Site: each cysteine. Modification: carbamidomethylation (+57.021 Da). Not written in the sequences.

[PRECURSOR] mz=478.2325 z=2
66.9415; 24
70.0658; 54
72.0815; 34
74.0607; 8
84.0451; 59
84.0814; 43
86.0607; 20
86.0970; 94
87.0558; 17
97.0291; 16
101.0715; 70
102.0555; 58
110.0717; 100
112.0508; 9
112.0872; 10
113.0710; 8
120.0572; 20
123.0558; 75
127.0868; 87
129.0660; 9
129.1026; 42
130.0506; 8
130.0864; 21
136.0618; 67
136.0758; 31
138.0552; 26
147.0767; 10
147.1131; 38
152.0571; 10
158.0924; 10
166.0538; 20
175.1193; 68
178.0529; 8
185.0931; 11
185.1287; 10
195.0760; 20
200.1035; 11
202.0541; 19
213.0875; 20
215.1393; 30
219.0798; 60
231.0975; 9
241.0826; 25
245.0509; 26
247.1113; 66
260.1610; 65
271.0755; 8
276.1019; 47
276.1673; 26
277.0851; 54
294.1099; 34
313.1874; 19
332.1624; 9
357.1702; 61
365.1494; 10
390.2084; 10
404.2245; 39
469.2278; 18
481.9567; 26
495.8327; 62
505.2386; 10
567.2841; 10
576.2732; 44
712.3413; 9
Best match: ELHGDQTR
Assignment confidence: near certain, 98%
Elemental formula: C38H62N14O15; Calculated monoisotopic mass: 954.4519 Da; Mass error: -1.5 ppm; Explained intensity: 34%; Observed mass: 954.450 Da; Residues whose order the peaks leave open: E1-L2, G4-D5
Annotation: 74.0607 Imm-T; 84.0451 Imm-E-H2O; 86.0970 Imm-L/I; 101.0715 Imm-Q; 102.0555 a1+; 110.0717 Imm-H; 112.0872 Imm-R-NH3; 158.0924 y1-NH3+; 175.1193 y1+; 215.1393 a2+; 276.1673 y2+; 357.1702 y6++; 404.2245 y3+; 469.2278 p-H2O++; 576.2732 y5+

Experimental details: This one is from Mus musculus. The enzyme used for digestion was trypsin. How were the spectra acquired? On Q Exactive Plus, using HCD.